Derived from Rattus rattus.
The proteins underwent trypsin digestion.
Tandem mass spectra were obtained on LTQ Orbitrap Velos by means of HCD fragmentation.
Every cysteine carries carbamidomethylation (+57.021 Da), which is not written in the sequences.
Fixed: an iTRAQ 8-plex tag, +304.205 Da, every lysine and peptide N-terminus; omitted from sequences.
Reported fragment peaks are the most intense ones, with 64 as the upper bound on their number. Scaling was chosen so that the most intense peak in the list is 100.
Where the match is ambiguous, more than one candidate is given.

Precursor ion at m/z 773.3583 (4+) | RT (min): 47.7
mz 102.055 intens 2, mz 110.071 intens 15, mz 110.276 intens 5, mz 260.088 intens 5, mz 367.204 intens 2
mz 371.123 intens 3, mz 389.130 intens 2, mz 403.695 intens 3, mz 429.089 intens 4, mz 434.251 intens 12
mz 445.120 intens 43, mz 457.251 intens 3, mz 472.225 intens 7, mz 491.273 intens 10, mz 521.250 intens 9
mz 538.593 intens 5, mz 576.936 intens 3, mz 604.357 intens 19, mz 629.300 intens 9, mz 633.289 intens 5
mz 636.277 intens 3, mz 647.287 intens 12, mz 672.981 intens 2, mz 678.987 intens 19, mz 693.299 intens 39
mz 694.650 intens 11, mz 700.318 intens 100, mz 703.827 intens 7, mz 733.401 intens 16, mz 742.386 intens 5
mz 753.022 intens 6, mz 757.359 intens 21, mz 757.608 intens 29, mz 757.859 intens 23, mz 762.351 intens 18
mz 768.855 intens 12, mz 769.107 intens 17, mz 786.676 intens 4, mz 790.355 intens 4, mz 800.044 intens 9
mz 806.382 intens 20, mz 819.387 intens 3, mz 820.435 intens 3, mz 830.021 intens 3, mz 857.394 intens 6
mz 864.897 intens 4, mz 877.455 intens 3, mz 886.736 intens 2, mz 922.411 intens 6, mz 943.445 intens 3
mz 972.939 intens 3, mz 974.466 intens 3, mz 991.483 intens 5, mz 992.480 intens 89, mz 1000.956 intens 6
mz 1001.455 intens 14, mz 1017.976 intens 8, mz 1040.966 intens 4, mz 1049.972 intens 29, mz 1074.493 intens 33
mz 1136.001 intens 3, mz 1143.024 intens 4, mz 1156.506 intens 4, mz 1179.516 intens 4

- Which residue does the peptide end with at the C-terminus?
  That is arginine (R).

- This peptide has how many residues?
  It has 25 residues.

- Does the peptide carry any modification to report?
  Yes. Reportable: oxidation on M23.

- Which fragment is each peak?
  y4 (521.250); y5 +D (636.277); y6 +G (693.299); y7 +L (806.382); y7^2+ (403.695); y8 +H (943.445); y8^2+ (472.225); y13^3+ (538.593); y14^2+ +D (864.897); y14^3+ (576.936); y15^2+ +D (922.411); y16^2+ +T (972.939); y17^2+ +G (1001.455); y18^2+ +P (1049.972); y18^3+ (700.318); y20^2+ +GD (1136.001); y21^2+ +S (1179.516); y21^3+ (786.676); b1 +E (434.251); b2 +G (491.273); b3 +I (604.357); b4 +E (733.401); b5 +S (820.435); b6 +G (877.455); b7 +D (992.480); b16^2+ (1000.956); b17^2+ +F (1074.493); b18^2+ +H (1143.024); b18^3+ (762.351); b19^3+ +L (800.044); b21^3+ +GD (857.394); y4-CH4SO (457.251); y6-CH4SO (629.300); y7-CH4SO (742.386); y18-CH4SO^2+ (1017.976); y18-H2O^2+ (1040.966); b7-H2O (974.466); p-CH4SO^4+ (757.359); p-H2O^4+ (768.855); p-NH3^4+ (769.107); internal SGD (260.088); internal ESGD (389.130); immonium E (102.055); immonium H (110.071); p-CH4SO^4+ isotope (757.608); p-CH4SO^4+ 2nd isotope (757.859)

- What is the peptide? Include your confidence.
  EGIESGDPGTDDGRFYFHLGDAM(ox)QR (99%)

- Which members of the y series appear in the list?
  y4, y5, y6, y7, y8, y13, y14, y15, y16, y17, y18, y20 and y21.

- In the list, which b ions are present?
  b1, b2, b3, b4, b5, b6, b7, b16, b17, b18, b19 and b21.